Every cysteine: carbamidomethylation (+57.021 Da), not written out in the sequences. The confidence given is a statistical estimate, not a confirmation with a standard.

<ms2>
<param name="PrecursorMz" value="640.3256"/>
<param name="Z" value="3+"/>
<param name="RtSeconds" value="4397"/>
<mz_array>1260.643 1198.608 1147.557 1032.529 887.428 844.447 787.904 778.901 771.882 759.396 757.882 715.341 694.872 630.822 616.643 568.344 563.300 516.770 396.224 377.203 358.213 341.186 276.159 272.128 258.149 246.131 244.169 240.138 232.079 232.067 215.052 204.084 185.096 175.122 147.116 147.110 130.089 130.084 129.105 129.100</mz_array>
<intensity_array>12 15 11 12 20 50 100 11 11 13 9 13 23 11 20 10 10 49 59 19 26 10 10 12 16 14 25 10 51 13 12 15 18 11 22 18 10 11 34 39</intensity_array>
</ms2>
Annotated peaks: 377.203 -> y3 +TEK, 1032.529 -> y9, 516.770 -> y9(2+), 1147.557 -> y10 +D, 1260.643 -> y11 +L, 630.822 -> y11(2+), 694.872 -> y12(2+) +K, 759.396 -> y13(2+) +E, 787.904 -> y14(2+) +G, 844.447 -> y15(2+) +I, 563.300 -> y15(3+), 616.643 -> y16(3+) +C, 887.428 -> b8, 715.341 -> b13(2+), 771.882 -> b14(2+) +I, 130.084 -> y1-NH3, 778.901 -> y14-H2O(2+)
Leading candidate: ACIGEKLDEREAGITEK 99%
Formula: C79H135N23O30S | Calculated mass: 1917.9466 Da | Precursor error: +4.4 ppm | Intensity explained: 46% | Cleavages seen: 10 of 16 | Precursor neutral mass: 1917.955 Da

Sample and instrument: Sample species: Homo sapiens. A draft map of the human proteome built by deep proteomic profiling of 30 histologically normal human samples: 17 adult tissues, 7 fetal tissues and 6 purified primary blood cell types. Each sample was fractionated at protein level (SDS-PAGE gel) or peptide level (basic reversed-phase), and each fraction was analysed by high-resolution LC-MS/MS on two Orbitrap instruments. Conditions of this sample: clinical group: histologically normal; time: adult; material: natural killer cells; extract: basic reversed-phase peptide fractionation; method: basic reversed-phase fractionation, LTQ Orbitrap Elite; fraction: 13. How were the ions fragmented? By HCD.